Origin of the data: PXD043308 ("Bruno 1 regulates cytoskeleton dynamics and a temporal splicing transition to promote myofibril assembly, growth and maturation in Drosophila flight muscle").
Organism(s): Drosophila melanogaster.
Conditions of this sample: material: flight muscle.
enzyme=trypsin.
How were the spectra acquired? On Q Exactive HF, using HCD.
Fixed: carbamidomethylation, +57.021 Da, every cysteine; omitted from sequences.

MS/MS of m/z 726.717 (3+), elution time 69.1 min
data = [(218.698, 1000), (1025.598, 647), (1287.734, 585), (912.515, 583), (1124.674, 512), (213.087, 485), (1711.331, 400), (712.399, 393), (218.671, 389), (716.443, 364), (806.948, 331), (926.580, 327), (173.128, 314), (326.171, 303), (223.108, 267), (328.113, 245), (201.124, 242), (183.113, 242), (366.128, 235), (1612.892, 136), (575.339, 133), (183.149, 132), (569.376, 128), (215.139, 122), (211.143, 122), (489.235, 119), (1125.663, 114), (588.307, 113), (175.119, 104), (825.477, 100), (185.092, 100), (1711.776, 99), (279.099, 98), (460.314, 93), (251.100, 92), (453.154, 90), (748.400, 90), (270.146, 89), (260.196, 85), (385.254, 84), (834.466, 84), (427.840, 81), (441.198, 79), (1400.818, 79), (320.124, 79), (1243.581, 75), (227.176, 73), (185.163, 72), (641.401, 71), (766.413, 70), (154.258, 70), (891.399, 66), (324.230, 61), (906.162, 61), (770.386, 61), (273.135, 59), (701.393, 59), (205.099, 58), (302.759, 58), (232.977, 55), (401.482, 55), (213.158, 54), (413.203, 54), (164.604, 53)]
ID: ISSYDPDIYVLSIHDSIIK - firm
Mods: none
Formula: C100H156N22O32
Explained intensity: 48%
Bond coverage: 12 of 18
From protein: Protein Obscurin (Obsc, A8DYP0)
Location: 3115-3133
Taxon: Drosophila melanogaster
Precursor neutral mass: 2177.129 Da
Fragment annotation:
173.128 a2
183.113 b2-H2O
201.124 b2
260.196 y2
270.146 b3-H2O
326.171 internal PDI
328.113 internal DPD
366.128 internal SYD
441.198 internal DPDI
460.314 y4
489.235 internal PDIY
575.339 y5
712.399 y6
806.948 y14(2+)
825.477 y7
891.399 b8
912.515 y8
1025.598 y9
1124.674 y10
1287.734 y11
1400.818 y12
1612.892 y14